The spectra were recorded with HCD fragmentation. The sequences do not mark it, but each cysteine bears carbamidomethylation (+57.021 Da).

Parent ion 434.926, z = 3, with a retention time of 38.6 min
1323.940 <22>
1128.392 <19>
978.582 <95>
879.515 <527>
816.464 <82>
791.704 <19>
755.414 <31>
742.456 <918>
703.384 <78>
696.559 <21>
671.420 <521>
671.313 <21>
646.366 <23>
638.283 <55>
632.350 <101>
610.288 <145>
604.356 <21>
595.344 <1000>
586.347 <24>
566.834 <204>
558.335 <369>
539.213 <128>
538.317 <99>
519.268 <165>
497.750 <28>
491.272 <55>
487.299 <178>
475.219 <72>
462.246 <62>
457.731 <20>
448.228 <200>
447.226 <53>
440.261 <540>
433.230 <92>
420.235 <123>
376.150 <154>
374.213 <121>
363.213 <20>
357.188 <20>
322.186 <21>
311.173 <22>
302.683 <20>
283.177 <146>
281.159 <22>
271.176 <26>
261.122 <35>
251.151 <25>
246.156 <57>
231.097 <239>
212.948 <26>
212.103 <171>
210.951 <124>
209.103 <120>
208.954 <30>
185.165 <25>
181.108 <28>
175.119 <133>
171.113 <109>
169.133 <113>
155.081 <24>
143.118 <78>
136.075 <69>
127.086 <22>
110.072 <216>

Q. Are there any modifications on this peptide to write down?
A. No.

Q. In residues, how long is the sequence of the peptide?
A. Residues: 13.

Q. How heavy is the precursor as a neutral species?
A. Multiplying (m/z − 1.00728) by 3 gives a neutral mass of 1301.756 Da.

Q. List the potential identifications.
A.
  LGGPVHALAIQAR: 0.99

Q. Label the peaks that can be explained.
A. 595.344 y_12(2+); 742.456 y_7; 440.261 y_8(2+); 879.515 y_8; 671.420 y_6; 558.335 y_5; 110.072 immonium H; 566.834 y_11(2+); 487.299 y_4; 212.103 internal GGP; 175.119 y_1; 374.213 y_3; 209.103 internal HA; 171.113 b_2; 632.350 b_7; 538.317 y_10(2+); 978.582 y_9; 816.464 b_9; 143.118 a_2; 246.156 y_2; 181.108 internal HA-CO; 155.081 internal GP; 127.086 internal GP-CO; 281.159 b_6(2+); 311.173 internal GGPV; 322.186 internal HAL; 604.356 a_7; 357.188 y_3-NH3

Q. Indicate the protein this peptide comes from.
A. BolA-like protein 1 (BOLA1, Q9Y3E2), residues 97 to 109.

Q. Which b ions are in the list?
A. b2, b6, b7 and b9.

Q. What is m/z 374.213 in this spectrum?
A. It is y_3 at m/z 374.213: the last 3 residues (QAR), charge 1+.

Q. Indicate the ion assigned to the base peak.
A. m/z: 595.344 | Ion: y_12(2+) | Description: the last 12 residues (GGPVHALAIQAR), charge 2+